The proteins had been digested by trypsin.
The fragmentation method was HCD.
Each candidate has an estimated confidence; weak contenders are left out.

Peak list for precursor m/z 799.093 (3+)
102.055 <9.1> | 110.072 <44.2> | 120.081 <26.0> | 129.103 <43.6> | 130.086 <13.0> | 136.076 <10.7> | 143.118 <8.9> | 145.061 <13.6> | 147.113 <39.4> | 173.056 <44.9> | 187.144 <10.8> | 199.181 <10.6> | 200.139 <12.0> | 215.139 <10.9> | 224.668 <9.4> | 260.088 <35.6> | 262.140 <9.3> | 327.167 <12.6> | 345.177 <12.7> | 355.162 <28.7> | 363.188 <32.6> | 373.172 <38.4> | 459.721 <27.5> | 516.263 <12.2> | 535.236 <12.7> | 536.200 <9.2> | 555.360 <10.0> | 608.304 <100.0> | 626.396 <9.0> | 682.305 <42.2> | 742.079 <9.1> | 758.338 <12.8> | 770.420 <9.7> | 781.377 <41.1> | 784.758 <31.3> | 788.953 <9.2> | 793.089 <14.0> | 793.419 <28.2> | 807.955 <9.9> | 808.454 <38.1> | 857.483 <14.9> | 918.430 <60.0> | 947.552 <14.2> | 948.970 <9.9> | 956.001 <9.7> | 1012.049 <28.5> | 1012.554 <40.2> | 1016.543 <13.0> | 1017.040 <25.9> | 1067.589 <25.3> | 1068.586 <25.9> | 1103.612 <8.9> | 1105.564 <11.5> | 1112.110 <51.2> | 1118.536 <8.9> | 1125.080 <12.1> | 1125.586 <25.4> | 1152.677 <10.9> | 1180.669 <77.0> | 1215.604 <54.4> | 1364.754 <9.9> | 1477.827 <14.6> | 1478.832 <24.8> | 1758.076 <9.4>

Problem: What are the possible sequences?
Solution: [Carbamyl]-ESILQRPLSLPSLHVFGDTDK
Estimated confidence: 0.99

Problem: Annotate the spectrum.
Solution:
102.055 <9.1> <imm(E)> | 110.072 <44.2> <imm(H)> | 120.081 <26.0> <imm(F)> | 129.103 <43.6> <y1-H2O> | 130.086 <13.0> <y1-NH3> | 136.076 <10.7> <n/a> | 143.118 <8.9> <n/a> | 145.061 <13.6> <a1> | 147.113 <39.4> <y1> | 173.056 <44.9> <b1> | 187.144 <10.8> <n/a> | 199.181 <10.6> <n/a> | 200.139 <12.0> <n/a> | 215.139 <10.9> <n/a> | 224.668 <9.4> <n/a> | 260.088 <35.6> <b2> | 262.140 <9.3> <y2> | 327.167 <12.6> <n/a> | 345.177 <12.7> <a3> | 355.162 <28.7> <b3-H2O> | 363.188 <32.6> <y3> | 373.172 <38.4> <b3> | 459.721 <27.5> <y8 2+> | 516.263 <12.2> <y9 2+> | 535.236 <12.7> <y5> | 536.200 <9.2> <n/a> | 555.360 <10.0> <n/a> | 608.304 <100.0> <y11 2+> | 626.396 <9.0> <n/a> | 682.305 <42.2> <y6> | 742.079 <9.1> <n/a> | 758.338 <12.8> <n/a> | 770.420 <9.7> <b6> | 781.377 <41.1> <y7> | 784.758 <31.3> <n/a> | 788.953 <9.2> <n/a> | 793.089 <14.0> <p-H2O 3+> | 793.419 <28.2> <p-NH3 3+> | 807.955 <9.9> <b14 2+> | 808.454 <38.1> <n/a> | 857.483 <14.9> <b15 2+> | 918.430 <60.0> <y8> | 947.552 <14.2> <n/a> | 948.970 <9.9> <n/a> | 956.001 <9.7> <n/a> | 1012.049 <28.5> <y18 2+> | 1012.554 <40.2> <y18 2+ isotope> | 1016.543 <13.0> <n/a> | 1017.040 <25.9> <b18 2+> | 1067.589 <25.3> <b9> | 1068.586 <25.9> <y19 2+> | 1103.612 <8.9> <y20-NH3 2+> | 1105.564 <11.5> <n/a> | 1112.110 <51.2> <y20 2+> | 1118.536 <8.9> <y10> | 1125.080 <12.1> <b20 2+> | 1125.586 <25.4> <b20 2+ isotope> | 1152.677 <10.9> <a10> | 1180.669 <77.0> <b10> | 1215.604 <54.4> <y11> | 1364.754 <9.9> <b12> | 1477.827 <14.6> <b13> | 1478.832 <24.8> <b13 isotope> | 1758.076 <9.4> <n/a>

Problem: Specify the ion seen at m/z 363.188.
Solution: Ion y3 is the peak at m/z 363.188: the last 3 residues (TDK), charge 1+.

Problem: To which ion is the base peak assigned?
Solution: The peak at m/z 608.304 belongs to y11 2+, i.e. the last 11 residues (PSLHVFGDTDK), charge 2+.

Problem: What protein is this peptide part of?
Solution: Esterase OVCA2 (OVCA2, Q8WZ82), residues 160 to 180.